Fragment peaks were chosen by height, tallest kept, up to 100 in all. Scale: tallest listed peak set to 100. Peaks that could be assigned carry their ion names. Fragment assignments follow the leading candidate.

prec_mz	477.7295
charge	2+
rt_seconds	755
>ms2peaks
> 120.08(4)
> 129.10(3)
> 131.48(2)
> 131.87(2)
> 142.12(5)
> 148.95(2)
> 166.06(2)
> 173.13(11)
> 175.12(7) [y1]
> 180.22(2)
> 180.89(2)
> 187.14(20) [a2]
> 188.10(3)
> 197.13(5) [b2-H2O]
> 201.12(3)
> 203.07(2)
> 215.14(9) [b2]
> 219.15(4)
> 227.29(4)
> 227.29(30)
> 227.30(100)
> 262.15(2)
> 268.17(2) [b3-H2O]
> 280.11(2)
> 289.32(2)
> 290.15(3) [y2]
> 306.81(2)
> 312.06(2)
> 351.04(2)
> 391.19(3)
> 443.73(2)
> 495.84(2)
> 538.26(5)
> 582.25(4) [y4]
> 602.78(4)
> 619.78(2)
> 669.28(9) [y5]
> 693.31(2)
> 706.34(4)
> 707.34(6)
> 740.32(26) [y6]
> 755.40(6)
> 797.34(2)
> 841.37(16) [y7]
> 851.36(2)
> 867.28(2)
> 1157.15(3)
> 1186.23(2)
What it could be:
1. ITASYEDR (confidence 99%)
Modified residues: none | Molecular formula: C40H63N11O16 | Error: -1.0 ppm | Protein match: Junctional adhesion molecule A (F11R, Q9Y624) | Position in protein: 79-86 | Taxon: Homo sapiens | Observed mass: 953.444 Da | Order not shown by the fragments: Y5-E6

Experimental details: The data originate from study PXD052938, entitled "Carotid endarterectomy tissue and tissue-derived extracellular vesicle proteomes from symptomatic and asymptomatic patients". In terms of species, the sample is from Homo sapiens. The protease here was trypsin. Fragmentation: HCD; instrument: Orbitrap Exploris 480.